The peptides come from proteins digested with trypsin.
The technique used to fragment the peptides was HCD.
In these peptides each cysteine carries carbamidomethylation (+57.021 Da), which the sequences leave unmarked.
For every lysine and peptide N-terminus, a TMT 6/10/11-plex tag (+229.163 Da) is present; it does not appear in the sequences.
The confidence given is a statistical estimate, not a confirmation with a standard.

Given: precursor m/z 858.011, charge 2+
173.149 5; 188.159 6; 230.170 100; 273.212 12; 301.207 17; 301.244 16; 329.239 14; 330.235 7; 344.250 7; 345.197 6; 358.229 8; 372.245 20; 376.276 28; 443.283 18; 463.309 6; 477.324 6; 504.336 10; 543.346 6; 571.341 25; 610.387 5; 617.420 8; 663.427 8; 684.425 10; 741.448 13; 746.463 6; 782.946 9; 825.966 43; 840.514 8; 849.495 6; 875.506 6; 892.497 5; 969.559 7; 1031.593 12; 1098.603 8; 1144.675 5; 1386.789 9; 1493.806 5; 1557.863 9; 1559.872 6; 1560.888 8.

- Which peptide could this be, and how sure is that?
  AAAQLGVEELQK
Confidence: 99%

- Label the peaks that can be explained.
  230.170  cleaved tag
273.212  a1+
301.207  b1+
344.250  a2+
372.245  b2+
376.276  y1+
443.283  b3+
504.336  y2+
543.346  a4+
571.341  b4+
617.420  y3+
684.425  b5+
741.448  b6+
746.463  y4+
840.514  b7+
849.495  precursor-NH3++
875.506  y5+
969.559  b8+
1031.593  y7+
1098.603  b9+
1144.675  y8+

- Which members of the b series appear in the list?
  b1, b2, b3, b4, b5, b6, b7, b8 and b9.